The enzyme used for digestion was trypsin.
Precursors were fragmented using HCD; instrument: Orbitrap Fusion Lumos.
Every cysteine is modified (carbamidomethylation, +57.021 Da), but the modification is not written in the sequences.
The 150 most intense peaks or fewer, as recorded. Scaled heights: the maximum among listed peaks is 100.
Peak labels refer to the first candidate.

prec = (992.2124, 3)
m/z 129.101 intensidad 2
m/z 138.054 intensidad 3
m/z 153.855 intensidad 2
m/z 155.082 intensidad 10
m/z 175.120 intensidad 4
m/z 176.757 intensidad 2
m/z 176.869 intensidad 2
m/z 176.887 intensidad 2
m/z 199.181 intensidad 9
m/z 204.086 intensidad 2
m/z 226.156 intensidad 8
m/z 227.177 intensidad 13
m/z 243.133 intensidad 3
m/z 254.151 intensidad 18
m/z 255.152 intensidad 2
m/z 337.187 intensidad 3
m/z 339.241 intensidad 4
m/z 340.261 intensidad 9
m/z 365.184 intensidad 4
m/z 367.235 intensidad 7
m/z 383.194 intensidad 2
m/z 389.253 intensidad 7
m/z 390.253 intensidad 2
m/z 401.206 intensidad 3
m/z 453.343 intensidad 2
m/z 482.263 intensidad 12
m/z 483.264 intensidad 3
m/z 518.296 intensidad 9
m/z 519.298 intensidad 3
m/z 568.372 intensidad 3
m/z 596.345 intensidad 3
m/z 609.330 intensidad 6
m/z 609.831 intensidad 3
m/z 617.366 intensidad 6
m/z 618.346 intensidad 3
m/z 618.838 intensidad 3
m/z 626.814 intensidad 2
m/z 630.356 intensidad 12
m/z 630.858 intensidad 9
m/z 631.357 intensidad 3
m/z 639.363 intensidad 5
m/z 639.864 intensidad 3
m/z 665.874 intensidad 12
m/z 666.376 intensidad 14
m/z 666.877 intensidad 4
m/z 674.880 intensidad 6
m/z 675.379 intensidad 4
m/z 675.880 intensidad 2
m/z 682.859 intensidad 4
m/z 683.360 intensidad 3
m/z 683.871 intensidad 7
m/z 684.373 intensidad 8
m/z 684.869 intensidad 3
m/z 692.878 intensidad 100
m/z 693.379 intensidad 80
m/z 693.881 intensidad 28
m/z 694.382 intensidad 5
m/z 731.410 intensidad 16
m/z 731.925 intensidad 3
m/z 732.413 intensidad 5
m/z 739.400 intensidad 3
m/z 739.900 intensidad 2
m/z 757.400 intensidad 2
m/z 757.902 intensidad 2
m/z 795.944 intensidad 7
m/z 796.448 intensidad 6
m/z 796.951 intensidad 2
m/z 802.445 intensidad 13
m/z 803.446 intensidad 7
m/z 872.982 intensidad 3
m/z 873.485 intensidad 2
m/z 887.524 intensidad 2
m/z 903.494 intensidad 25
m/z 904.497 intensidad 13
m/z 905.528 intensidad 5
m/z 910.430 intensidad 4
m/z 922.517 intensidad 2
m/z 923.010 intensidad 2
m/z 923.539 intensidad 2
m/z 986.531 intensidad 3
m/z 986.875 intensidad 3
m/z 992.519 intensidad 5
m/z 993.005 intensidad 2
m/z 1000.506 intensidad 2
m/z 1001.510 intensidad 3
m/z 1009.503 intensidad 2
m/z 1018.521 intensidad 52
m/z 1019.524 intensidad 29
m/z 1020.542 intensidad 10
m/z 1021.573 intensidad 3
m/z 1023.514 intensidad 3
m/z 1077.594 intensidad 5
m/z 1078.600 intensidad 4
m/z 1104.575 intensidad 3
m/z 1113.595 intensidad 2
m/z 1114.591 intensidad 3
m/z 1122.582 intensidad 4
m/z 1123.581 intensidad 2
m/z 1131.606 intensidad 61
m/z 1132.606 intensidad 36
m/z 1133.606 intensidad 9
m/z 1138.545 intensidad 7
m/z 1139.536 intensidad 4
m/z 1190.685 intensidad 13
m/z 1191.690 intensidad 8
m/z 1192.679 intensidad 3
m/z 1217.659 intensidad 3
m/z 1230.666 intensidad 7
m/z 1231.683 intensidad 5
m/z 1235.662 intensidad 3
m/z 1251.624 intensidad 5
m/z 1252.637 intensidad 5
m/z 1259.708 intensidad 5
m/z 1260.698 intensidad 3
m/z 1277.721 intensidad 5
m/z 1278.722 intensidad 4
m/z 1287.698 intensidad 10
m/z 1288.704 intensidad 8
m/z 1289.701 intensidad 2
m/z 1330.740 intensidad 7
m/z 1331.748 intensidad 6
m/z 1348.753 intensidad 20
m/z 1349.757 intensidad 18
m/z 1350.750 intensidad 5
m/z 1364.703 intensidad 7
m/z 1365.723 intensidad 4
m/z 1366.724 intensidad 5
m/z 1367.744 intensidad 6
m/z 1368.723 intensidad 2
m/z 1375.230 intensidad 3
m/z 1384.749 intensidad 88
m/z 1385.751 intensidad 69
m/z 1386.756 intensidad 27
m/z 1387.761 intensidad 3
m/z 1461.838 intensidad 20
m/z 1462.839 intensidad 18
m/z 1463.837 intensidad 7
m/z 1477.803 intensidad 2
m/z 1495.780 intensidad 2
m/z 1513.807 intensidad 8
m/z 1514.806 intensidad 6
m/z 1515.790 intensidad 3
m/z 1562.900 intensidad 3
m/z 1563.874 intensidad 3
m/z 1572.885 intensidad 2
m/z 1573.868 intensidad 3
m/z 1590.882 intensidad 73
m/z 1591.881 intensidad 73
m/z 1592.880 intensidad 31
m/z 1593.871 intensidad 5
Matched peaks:
175.120  y1
389.253  y3
518.296  y4
617.366  y5
731.410  y6
802.445  y7
903.494  y8
1018.521  y9
1131.606  y10
1230.666  y11
1287.698  y12
1384.749  y13
692.878  y13^2
757.400  y14^2
227.177  b2
340.261  b3
453.343  b4
568.372  b5
1077.594  b10
1190.685  b11
1277.721  b12
639.363  b12^2
1348.753  b13
674.880  b13^2
1461.838  b14
1590.882  b15
795.944  b15^2
872.982  b17^2
922.517  b18^2
1000.506  y9-H2O
1113.595  y10-H2O
683.871  y13-H2O^2
1495.780  y14-H2O
1365.723  y26-H2O^2
1259.708  b12-H2O
630.356  b12-H2O^2
1330.740  b13-H2O
665.874  b13-H2O^2
1573.868  b15-NH3
199.181  a2
986.531  precursor-NH3^3
155.082  int PG
243.133  int LE
254.151  int PGV
367.235  int PGVL
383.194  int EPGV
401.206  int SALE
482.263  int PGVLD
255.152  int PGV+i
390.253  y3+i
483.264  int PGVLD+i
519.298  y4+i
630.858  b12-H2O^2+i
631.357  b12-H2O^2+2i
639.864  b12^2+i
666.376  b13-H2O^2+i
666.877  b13-H2O^2+2i
675.379  b13^2+i
675.880  b13^2+2i
684.373  y13-H2O^2+i
684.869  y13-H2O^2+2i
693.379  y13^2+i
693.881  y13^2+2i
694.382  y13^2+3i
732.413  y6+i
757.902  y14^2+i
796.448  b15^2+i
796.951  b15^2+2i
803.446  y7+i
873.485  b17^2+i
904.497  y8+i
1001.510  y9-H2O+i
1019.524  y9+i
1078.600  b10+i
1114.591  y10-H2O+i
1132.606  y10+i
1133.606  y10+2i
1191.690  b11+i
1278.722  b12+i
1288.704  y12+i
1289.701  y12+2i
1331.748  b13-H2O+i
1349.757  b13+i
1350.750  b13+2i
1385.751  y13+i
1386.756  y13+2i
1387.761  y13+3i
1462.839  b14+i
1463.837  b14+2i
1591.881  b15+i
1592.880  b15+2i
1593.871  b15+3i
Putative IDs:
1) LLLLDLSHN(+0.98)GLSALEPGVLDTANVETLR (fairly high)
Mods: deamidation on N9
Calculated monoisotopic mass: 2973.6023 Da
Precursor mass error: +4.4 ppm
Matched intensity: 86%
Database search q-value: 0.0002